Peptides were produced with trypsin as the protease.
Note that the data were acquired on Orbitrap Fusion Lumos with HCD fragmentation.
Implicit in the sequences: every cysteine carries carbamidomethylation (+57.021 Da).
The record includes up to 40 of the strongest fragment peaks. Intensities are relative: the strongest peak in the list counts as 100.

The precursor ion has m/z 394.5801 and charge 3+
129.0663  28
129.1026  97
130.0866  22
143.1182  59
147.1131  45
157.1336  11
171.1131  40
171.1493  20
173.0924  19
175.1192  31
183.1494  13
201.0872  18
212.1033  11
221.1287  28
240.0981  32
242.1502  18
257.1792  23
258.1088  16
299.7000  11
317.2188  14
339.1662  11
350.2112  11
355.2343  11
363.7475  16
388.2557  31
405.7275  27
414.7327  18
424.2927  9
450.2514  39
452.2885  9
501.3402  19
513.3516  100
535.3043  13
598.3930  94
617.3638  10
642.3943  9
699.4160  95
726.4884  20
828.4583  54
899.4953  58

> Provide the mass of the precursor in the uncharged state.
Neutral mass = 3 × (m/z − 1.00728) = 1180.718 Da.

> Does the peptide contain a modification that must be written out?
Nope.

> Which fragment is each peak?
129.1026 = y1-H2O | 130.0866 = y1-NH3 | 147.1131 = y1 | 240.0981 = b2-H2O | 242.1502 = int. LAG | 258.1088 = b2 | 299.7000 = y6²⁺ | 317.2188 = y3 | 339.1662 = b3-H2O | 355.2343 = y7-NH3²⁺ | 363.7475 = y7²⁺ | 388.2557 = y4 | 424.2927 = int. VVKP | 452.2885 = int. PLAGL | 501.3402 = y5 | 598.3930 = y6 | 726.4884 = y7

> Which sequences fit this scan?
EQVVKPLAGLK
Estimated confidence: almost certain